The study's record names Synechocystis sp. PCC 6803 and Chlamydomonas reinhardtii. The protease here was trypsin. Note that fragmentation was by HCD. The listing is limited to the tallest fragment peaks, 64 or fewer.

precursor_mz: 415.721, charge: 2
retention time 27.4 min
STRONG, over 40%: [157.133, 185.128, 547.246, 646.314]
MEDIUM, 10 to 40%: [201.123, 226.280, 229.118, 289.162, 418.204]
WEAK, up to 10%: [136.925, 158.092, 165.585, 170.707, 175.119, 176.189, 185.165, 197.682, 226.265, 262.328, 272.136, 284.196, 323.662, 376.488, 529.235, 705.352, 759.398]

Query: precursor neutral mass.
It comes to 829.427 Da, via (m/z − 1.00728) × 2.

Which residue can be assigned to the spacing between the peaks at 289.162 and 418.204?
The gap is 129.042, which matches glutamate (E), residue mass 129.043.

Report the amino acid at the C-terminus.
Arginine, symbol R.

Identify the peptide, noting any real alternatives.
ALVEEGGR - 99%

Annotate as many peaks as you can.
y1 +R (175.12); y3 +GG (289.16); y4 +E (418.20); y5 +E (547.25); y6 +V (646.31); y6++ (323.66); y7 +L (759.40); b2 +AL (185.13); b3 +V (284.20); y1-NH3 (158.09); y3-NH3 (272.14); y5-H2O (529.24); a2 (157.13); VE-CO internal (201.12); VE internal (229.12)

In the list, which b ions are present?
b2 and b3.

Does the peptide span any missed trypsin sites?
Missed cleavages: none.